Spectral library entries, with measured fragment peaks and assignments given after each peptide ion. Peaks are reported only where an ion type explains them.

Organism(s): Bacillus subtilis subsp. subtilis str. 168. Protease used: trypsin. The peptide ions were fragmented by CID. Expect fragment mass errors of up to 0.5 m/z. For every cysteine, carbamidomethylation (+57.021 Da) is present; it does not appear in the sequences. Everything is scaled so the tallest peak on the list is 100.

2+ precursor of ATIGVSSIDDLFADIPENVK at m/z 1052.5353
586.39 100 y5
587.39 19 y5+i
699.57 19 y6
711.37 9 b8-H2O
814.65 22 y7
815.63 8 y7+i
844.63 6 b9
885.56 35 y8
886.64 7 y8+i
910.14 8 y17^2
931.65 12 a10
941.61 6 b10-H2O
959.45 10 b10
966.93 8 y18^2
1032.62 26 y9
1033.67 14 y9+i
1145.77 9 y10
1201.87 7 b12-H2O
1202.76 7 b12-H2O+i
1219.72 11 b12
1220.91 7 b12+i
1260.85 9 y11
1272.83 12 b13-H2O
1375.83 30 y12
1376.92 15 y12+i
1387.88 8 b14-H2O
1405.73 15 b14
1406.84 7 b14+i
1488.96 13 y13
1500.81 41 b15-H2O
1501.93 18 b15-H2O+i
1518.89 29 b15
1519.97 16 b15+i
1576.01 10 y14
1576.88 6 y14+i
1663.03 18 y15
1664.20 9 y15+i
1958.24 6 b19
Reliability: 99%

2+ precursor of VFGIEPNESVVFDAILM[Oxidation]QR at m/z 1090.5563
450.35 10 y3
563.39 20 y4
676.45 25 y5
747.53 23 y6
748.55 10 y6+i
818.37 49 y14^2
862.52 30 y7
882.52 12 y15^2
1009.58 57 y8
1010.68 28 y8+i
1072.71 33 b10
1073.83 25 b10+i
1108.74 38 y9
1109.70 12 y9+i
1171.71 20 b11
1172.80 11 b11+i
1294.90 21 y11
1295.93 13 y11+i
1318.92 13 b12
1434.02 9 b13
1635.03 100 y14
1636.00 55 y14+i
1764.07 15 y15
Reliability: 99%

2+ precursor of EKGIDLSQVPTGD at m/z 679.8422
240.10 4 b2-H2O
371.11 8 y4-H2O
389.17 94 y4
390.19 9 y4+i
410.33 4 b4-H2O
428.34 3 b4
488.33 17 y5
525.36 6 b5-H2O
543.32 9 b5
616.49 7 y6
638.48 15 b6-H2O
656.56 19 b6
657.60 5 b6+i
703.42 19 y7
704.45 4 y7+i
725.39 4 b7-H2O
743.52 7 b7
816.56 9 y8
853.51 8 b8-H2O
871.65 14 b8
872.67 4 b8+i
931.64 8 y9
952.67 37 b9-H2O
970.58 100 b9
971.60 20 b9+i
1101.68 4 y11
Reliability: 99%